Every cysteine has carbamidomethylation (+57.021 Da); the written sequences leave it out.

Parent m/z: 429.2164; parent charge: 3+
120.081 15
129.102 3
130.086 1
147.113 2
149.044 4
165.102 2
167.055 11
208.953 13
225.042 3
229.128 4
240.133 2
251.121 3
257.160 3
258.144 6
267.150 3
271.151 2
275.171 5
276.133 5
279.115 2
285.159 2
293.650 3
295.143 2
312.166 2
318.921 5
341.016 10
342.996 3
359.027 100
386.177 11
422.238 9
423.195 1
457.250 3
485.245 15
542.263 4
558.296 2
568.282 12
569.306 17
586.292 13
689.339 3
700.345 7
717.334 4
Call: NRDVTMFFQK
Confidence in the match: 0.99
Could also be: none close
PTMs: none
Formula: C57H88N16O16S
Calculated mass: 1284.6285 Da
Matched intensity: 44%
Source protein: UL16-binding protein 1 (ULBP1, Q9BZM6)
Matched peaks:
120.081 15 Imm-F
129.102 3 y1-H2O
130.086 1 y1-NH3
147.113 2 y1
149.044 4 unknown
165.102 2 unknown
167.055 11 unknown
208.953 13 unknown
225.042 3 unknown
229.128 4 unknown
240.133 2 unknown
251.121 3 unknown
257.160 3 y2-H2O
258.144 6 y2-NH3
267.150 3 unknown
271.151 2 b2
275.171 5 y2
276.133 5 unknown
279.115 2 unknown
285.159 2 y4++
293.650 3 b5++
295.143 2 unknown
312.166 2 unknown
318.921 5 unknown
341.016 10 unknown
342.996 3 unknown
359.027 100 unknown
386.177 11 b3
422.238 9 y3
423.195 1 unknown
457.250 3 a4
485.245 15 b4
542.263 4 unknown
558.296 2 a5
568.282 12 b5-H2O
569.306 17 y4
586.292 13 b5
689.339 3 a6
700.345 7 y5
717.334 4 b6

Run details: Derived from Homo sapiens. The proteins underwent trypsin digestion. Fragmentation was carried out by HCD.